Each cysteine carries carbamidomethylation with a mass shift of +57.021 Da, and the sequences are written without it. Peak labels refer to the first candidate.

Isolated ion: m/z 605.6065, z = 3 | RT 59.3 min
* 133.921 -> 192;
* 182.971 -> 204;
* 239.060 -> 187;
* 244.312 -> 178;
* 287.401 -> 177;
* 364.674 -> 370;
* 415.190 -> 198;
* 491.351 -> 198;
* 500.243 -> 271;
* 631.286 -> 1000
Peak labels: 500.243 [b4], 631.286 [b5], 364.674 [b6(2+)]
Peptide: DRLDMPPPPSPASSTCS - 60%
Measured neutral mass: 1813.798 Da

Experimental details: Organism: Trichoplusia ni. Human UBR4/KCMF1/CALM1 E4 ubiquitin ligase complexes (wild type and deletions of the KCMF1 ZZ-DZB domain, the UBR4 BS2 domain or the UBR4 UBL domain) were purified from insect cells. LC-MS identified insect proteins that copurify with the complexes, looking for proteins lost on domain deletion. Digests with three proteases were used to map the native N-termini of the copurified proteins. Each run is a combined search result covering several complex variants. Recorded for this sample: strain: High Five cells; material: purified recombinant human UBR4/KCMF1/CALM1 complex with copurified insect proteins; extract: HisTrap affinity and size-exclusion purification. The proteins underwent Asp-N digestion. Acquisition: HCD on Orbitrap Exploris 480.